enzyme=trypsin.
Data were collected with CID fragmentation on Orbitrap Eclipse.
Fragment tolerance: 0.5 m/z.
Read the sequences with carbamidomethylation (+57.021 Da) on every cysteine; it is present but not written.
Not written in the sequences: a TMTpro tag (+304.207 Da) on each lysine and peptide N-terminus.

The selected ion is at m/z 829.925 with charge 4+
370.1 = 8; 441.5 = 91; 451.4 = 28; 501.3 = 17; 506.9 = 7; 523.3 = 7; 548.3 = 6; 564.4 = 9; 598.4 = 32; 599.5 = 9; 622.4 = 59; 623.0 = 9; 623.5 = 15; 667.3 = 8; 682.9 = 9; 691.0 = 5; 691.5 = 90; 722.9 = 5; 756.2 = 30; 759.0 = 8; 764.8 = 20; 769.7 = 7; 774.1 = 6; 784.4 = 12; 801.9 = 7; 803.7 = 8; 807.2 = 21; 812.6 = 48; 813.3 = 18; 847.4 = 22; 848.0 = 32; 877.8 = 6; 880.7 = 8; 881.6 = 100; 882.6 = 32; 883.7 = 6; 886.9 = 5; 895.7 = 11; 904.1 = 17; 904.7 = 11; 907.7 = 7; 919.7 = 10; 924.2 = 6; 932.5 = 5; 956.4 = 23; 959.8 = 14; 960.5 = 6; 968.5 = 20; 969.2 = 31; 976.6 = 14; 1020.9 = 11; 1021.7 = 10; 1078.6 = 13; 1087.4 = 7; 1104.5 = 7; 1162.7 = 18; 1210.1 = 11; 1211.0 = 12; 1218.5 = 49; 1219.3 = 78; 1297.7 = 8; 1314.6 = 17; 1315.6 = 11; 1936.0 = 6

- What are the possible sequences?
  * AFVPISGWNGDNMLEPSANMPWFK (0.99)

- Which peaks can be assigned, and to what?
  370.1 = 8 ?; 441.5 = 91 y4++; 451.4 = 28 y1+; 501.3 = 17 ?; 506.9 = 7 y5++; 523.3 = 7 b2+; 548.3 = 6 ?; 564.4 = 9 ?; 598.4 = 32 y2+; 599.5 = 9 y2+ M+1; 622.4 = 59 b3+; 623.0 = 9 ?; 623.5 = 15 ?; 667.3 = 8 ?; 682.9 = 9 ?; 691.0 = 5 ?; 691.5 = 90 y9++ or a4+; 722.9 = 5 ?; 756.2 = 30 y10++; 759.0 = 8 ?; 764.8 = 20 ?; 769.7 = 7 ?; 774.1 = 6 ?; 784.4 = 12 y3+; 801.9 = 7 ?; 803.7 = 8 ?; 807.2 = 21 ?; 812.6 = 48 y11++; 813.3 = 18 ?; 847.4 = 22 b13++; 848.0 = 32 ?; 877.8 = 6 y12++; 880.7 = 8 ?; 881.6 = 100 y4+; 882.6 = 32 y4+ M+1; 883.7 = 6 ?; 886.9 = 5 ?; 895.7 = 11 ?; 904.1 = 17 b14++; 904.7 = 11 ?; 907.7 = 7 ?; 919.7 = 10 b6+; 924.2 = 6 ?; 932.5 = 5 ?; 956.4 = 23 ?; 959.8 = 14 b15-H2O++; 960.5 = 6 ?; 968.5 = 20 b15++; 969.2 = 31 ?; 976.6 = 14 b7+; 1020.9 = 11 y15++; 1021.7 = 10 ?; 1078.6 = 13 ?; 1087.4 = 7 ?; 1104.5 = 7 ?; 1162.7 = 18 b8+; 1210.1 = 11 ?; 1211.0 = 12 ?; 1218.5 = 49 b20++; 1219.3 = 78 ?; 1297.7 = 8 ?; 1314.6 = 17 ?; 1315.6 = 11 ?; 1936.0 = 6 b15+

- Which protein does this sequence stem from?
  Elongation factor 1-alpha 1 (Eef1a1, P10126), residues 189 to 212.

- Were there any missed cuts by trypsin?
  Zero missed sites.

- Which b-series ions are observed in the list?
  b2, b3, b6, b7, b8, b13, b14, b15 and b20.